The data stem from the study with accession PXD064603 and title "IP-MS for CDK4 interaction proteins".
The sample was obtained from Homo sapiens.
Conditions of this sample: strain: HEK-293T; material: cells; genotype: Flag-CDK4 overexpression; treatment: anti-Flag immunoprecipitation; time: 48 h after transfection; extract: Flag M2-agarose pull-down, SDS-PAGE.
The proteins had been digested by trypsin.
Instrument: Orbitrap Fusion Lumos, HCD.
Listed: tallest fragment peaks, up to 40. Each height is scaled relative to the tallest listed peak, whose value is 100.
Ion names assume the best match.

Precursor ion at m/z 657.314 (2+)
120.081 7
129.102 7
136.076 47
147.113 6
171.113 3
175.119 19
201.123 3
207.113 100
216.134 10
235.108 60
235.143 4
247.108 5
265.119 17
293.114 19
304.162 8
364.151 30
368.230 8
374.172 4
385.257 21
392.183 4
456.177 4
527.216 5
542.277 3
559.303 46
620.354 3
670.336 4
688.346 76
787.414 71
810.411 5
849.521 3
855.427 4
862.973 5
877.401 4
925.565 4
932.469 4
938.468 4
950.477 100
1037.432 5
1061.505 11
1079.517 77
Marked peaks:
  207.113 a2
  950.477 y7
  1079.517 y8
  688.346 y5
  787.414 y6
  235.108 b2
  136.076 imm(Y)
  559.303 y4
  364.151 b3
  385.257 y3
  175.119 y1
  293.114 YE internal
  265.119 YE-CO internal
  1061.505 y8-H2O
  368.230 y3-NH3
  527.216 b4
  670.336 y5-H2O
  932.469 y7-H2O
  392.183 EYV internal
  456.177 YEY internal
  374.172 EYV-H2O internal
  542.277 y4-NH3
Proposed peptide: AYEYVEC(pam)PIR (confidence 90%)
Molecular formula: C59H88N14O18S | Intensity explained: 89% | Bonds covered: 7 of 9 | Protein match: Holocytochrome c-type synthase (HCCS, P53701) | Position in protein: 60-69 | Protein's organism: Homo sapiens | Precursor neutral mass: 1312.613 Da | Stretches of unproven order: A1-Y2, P8-I9